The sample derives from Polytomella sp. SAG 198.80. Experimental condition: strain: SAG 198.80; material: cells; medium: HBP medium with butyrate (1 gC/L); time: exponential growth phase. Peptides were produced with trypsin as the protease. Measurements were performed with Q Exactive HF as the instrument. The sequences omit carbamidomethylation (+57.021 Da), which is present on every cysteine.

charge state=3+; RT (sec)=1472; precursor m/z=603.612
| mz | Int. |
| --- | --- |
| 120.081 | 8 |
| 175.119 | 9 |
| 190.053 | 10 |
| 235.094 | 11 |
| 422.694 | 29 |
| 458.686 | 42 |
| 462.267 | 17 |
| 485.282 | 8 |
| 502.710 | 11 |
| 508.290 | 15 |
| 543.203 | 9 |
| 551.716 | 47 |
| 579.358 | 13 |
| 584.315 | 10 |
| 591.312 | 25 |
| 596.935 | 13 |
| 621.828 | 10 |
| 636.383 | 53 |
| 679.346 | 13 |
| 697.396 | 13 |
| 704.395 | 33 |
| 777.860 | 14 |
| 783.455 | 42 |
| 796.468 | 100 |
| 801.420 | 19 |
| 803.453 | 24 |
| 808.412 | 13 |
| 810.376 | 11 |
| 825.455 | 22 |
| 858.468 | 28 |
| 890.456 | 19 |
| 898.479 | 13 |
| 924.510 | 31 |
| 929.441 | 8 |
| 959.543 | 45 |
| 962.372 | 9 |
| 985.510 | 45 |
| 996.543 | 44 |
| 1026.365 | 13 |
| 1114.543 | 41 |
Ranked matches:
* [Acetyl]-M[Oxidation]DFDKESDFGYIRK, very high
Mods: acetylation on the N-terminus and oxidation on M1
Elemental formula: C80H117N19O27S
Monoisotopic mass: 1807.8087 Da
Share of listed intensity explained: 30%
Bond coverage: 9 of 13
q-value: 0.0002
From protein: H(+)-transporting two-sector ATPase (PPAR00522_LOCUS7494, A0A6U0VAK8)
Position in protein: 1-14
Observed mass: 1807.814 Da
Order taken from the database: D2-F3, Y11-K14
Fragment assignments: y5 = 636.383; y8 = 985.510; y6 = 783.455; y9 = 1114.543; y4 = 579.358; y11^2 = 679.346; b8 = 1026.365; y7 = 898.479; y13^2 = 810.376; y10^2 = 621.828; b1 = 190.053; b8-CH4SO = 962.372; Imm-F = 120.081